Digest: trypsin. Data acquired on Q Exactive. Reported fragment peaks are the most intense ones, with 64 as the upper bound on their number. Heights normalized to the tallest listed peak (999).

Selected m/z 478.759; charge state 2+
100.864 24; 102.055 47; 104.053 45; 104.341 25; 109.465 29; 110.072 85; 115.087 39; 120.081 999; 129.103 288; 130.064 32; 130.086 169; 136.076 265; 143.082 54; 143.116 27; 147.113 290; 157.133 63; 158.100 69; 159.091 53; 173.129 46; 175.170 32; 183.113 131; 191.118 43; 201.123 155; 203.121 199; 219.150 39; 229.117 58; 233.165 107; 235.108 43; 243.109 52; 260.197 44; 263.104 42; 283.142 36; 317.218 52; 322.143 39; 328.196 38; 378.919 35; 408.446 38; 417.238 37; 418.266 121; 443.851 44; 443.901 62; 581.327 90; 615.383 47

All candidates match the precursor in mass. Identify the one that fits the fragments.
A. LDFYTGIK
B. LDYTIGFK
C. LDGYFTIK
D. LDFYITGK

Option A, LDFYTGIK. Matching b and y ions: 6 for A, 2 for B, 3 for C and 4 for D.

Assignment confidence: 0.99
What each peak is: 120.081 = imm(F); 147.113 = y1; 129.103 = y1-H2O; 136.076 = imm(Y); 130.086 = y1-NH3; 201.123 = a2; 418.266 = y4; 581.327 = y5; 229.117 = b2; 317.218 = y3; 260.197 = y2; 235.108 = int DF-CO; 263.104 = int DF